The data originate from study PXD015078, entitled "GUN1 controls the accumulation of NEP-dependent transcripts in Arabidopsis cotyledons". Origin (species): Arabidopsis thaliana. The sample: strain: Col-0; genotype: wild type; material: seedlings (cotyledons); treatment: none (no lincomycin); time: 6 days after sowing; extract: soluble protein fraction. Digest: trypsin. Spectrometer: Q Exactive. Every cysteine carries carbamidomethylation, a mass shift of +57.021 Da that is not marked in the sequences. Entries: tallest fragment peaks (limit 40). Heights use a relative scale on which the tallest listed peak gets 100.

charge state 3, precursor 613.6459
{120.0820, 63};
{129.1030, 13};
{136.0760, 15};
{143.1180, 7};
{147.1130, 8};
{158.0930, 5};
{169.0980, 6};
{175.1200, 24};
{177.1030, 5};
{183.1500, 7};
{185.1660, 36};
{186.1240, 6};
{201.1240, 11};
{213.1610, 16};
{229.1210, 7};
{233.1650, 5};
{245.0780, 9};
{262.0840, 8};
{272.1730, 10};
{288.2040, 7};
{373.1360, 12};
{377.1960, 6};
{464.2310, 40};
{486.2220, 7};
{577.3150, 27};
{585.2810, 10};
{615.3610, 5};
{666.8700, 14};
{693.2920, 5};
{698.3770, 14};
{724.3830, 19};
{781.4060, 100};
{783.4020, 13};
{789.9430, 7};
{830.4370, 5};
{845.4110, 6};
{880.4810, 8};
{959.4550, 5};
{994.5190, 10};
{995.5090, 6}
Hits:
1) LVDEQIM[Oxidation]NVGFISMAR	99%
Modifications: oxidation on M7
Elemental formula: C79H131N21O25S2
Calculated mass: 1837.9066 Da
Error: +5.0 ppm
Explained intensity: 71%
Cleavages seen: 10 of 15
Neutral mass: 1837.916 Da
Order not fixed by the main ion series: L1-V2, D3-I6, M14-A15
Interpreted peaks: 781.4060 (y7); 120.0820 (immonium F); 464.2310 (y4); 185.1660 (a2); 577.3150 (y5); 175.1200 (y1); 724.3830 (y6); 213.1610 (b2); 698.3770 (b6); 373.1360 (int DEQ); 201.1240 (int IS); 994.5190 (y9); 245.0780 (int DE); 880.4810 (y8); 486.2220 (int DEQI); 377.1960 (y3); 845.4110 (b7); 959.4550 (b8); 158.0930 (y1-NH3)